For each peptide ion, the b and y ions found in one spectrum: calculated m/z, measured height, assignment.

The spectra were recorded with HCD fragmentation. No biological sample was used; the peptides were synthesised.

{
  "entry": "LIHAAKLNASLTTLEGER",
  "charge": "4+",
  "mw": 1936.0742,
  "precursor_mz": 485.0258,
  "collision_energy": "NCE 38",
  "MZ": [175.119,181.095,227.175,304.162,361.183,364.234,435.271,466.787,490.226,506.309,510.303,588.328,595.804,603.310,652.346,704.357,747.488,805.405,861.531,932.568,1019.600],
  "rel": [59,4,8,5,74,24,10,4,100,11,9,3,2,32,3,12,5,3,4,3,5],
  "ann": ["y1","y3^2+","b2","y2","y3","b3","b4","b9^2+","y4","b5","b10^2+","b17^3+","y11^2+","y5","y12^2+","y6","b7","y7","b8","b9","b10"]
}

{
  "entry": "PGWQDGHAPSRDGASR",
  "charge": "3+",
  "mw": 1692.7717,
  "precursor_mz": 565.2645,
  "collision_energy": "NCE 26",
  "MZ": [155.081,341.161,390.210,423.215,458.733,469.219,527.263,555.774,584.246,613.287,652.792,677.316,770.356,778.327,798.867,849.364],
  "rel": [11,13,10,21,13,9,8,100,15,49,3,59,37,4,67,4],
  "ann": ["b2","b3","y4","y8^2+","y9^2+","b4","y10^2+","y11^2+","b5","y12^2+","b12^2+","y13^2+","y14^2+","b7","y15^2+","b8"]
}

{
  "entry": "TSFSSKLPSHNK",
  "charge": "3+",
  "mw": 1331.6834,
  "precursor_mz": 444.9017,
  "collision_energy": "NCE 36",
  "MZ": [147.113,189.087,261.156,291.653,348.195,398.215,412.243,455.759,485.247,499.275,572.809,582.299,616.325,695.383,823.478,910.510,997.543],
  "rel": [9,23,30,9,1,21,2,4,19,6,2,100,2,27,7,7,9],
  "ann": ["y1","b2","y2","y5^2+","y6^2+","y3","y7^2+","y8^2+","y4","y9^2+","y10^2+","y5","y11^2+","y6","y7","y8","y9"]
}

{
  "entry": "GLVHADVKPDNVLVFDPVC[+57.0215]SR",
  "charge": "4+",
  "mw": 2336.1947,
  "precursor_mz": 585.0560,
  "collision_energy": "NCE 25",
  "MZ": [171.113,175.119,309.655,367.169,407.240,422.182,440.703,459.264,521.250,573.799,593.304,596.313,606.325,618.303,623.333,679.875,692.373,729.409,733.330,802.943,860.457,880.398,979.467],
  "rel": [9,9,95,15,4,33,7,9,23,10,4,5,7,100,50,71,21,72,31,10,52,21,8],
  "ann": ["b2","y1","y5^2+","y6^2+","b4","y3","y7^2+","b9^2+","y4","b11^2+","b6","y10^2+","b17^3+","y5","b12^2+","b13^2+","b7","b14^2+","y6","b15^2+","b16^2+","y7","y8"]
}

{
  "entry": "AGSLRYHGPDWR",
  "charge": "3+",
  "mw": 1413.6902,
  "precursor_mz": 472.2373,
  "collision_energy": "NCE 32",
  "MZ": [129.066,175.119,216.098,287.143,315.653,329.182,361.198,384.183,393.206,421.717,465.714,470.243,476.225,485.283,527.757,543.765,573.278,600.307,630.299,643.823,648.346,672.334,767.358,785.405,842.427,930.422],
  "rel": [8,12,3,12,4,1,100,3,9,10,1,1,10,8,15,4,15,8,35,19,7,55,4,9,4,2],
  "ann": ["b2","y1","b3","y4^2+","y5^2+","b4","y2","y6^2+","b7^2+","b8^2+","y7^2+","b9^2+","y3","b5","b10^2+","y8^2+","y4","y9^2+","y5","y10^2+","b6","y11^2+","y6","b7","b8","y7"]
}

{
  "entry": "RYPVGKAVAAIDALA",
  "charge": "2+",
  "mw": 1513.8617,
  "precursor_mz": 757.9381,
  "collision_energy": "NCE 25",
  "MZ": [203.139,320.172,471.780,471.785,507.298,516.293,563.840,573.314,573.324,621.354,656.872,701.409,713.414,772.446,871.515,942.552,942.562,1013.589,1241.700],
  "rel": [5,18,6,6,6,20,9,7,7,100,50,15,79,14,22,20,20,5,15],
  "ann": ["y2","b2","b9^2+","y10^2+","b10^2+","b4","b11^2+","b5","y6","b12^2+","b13^2+","b6","b14^2+","b7","b8","b9","y10","b10","b12"]
}

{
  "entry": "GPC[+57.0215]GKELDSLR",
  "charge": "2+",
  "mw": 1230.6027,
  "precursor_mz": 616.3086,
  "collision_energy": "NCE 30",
  "MZ": [155.081,175.119,288.203,315.112,372.134,375.235,430.745,459.256,490.262,500.229,539.271,587.798,603.346,629.271,732.389,742.355,857.382,860.484,917.505,944.414,1057.498,1077.536],
  "rel": [28,36,2,45,17,63,1,3,22,16,40,51,36,12,73,7,25,24,100,2,7,54],
  "ann": ["b2","y1","y2","b3","b4","y3","y7^2+","y8^2+","y4","b5","y9^2+","y10^2+","y5","b6","y6","b7","b8","y7","y8","b9","b10","y9"]
}

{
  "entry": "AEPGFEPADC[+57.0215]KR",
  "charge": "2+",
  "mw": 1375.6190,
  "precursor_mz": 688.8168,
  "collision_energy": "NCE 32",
  "MZ": [175.119,201.087,303.214,373.684,463.245,502.230,511.740,540.251,578.271,588.777,631.272,649.309,746.361,875.404,1022.472,1079.494,1176.547],
  "rel": [12,7,1,7,10,2,5,7,3,100,3,7,81,17,9,15,15],
  "ann": ["y1","b2","y2","y6^2+","y3","b5","y8^2+","y9^2+","y4","y10^2+","b6","y5","y6","y7","y8","y9","y10"]
}

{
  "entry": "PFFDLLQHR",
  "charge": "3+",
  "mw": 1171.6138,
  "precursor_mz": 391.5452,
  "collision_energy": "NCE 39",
  "MZ": [156.593,175.119,245.128,312.178,392.197,440.236,507.224,553.320,666.405,781.432,928.500],
  "rel": [4,100,50,42,13,63,49,36,29,32,8],
  "ann": ["y2^2+","y1","b2","y2","b3","y3","b4","y4","y5","y6","y7"]
}

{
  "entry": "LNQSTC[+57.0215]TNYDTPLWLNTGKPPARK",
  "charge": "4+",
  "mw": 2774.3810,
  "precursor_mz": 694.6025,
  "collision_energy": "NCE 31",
  "MZ": [147.113,228.134,284.682,356.193,443.225,471.304,484.785,493.293,526.975,541.327,544.273,568.357,634.367,690.909,696.452,704.303,739.436,753.473,789.959,805.351,847.473,854.521,919.394,929.005,968.564,986.026,1081.648,1197.484,1267.727,1477.864],
  "rel": [1,18,9,12,5,6,7,20,3,12,6,76,37,18,5,3,100,13,27,2,29,8,7,14,21,4,14,2,6,2],
  "ann": ["y1","b2","y5^2+","b3","b4","y4","y9^2+","y13^3+","y14^3+","y10^2+","b5","y5","y11^2+","y12^2+","y6","b6","y13^2+","y7","y14^2+","b7","y15^2+","y8","b8","y16^2+","y9","y17^2+","y10","b10","y11","y13"]
}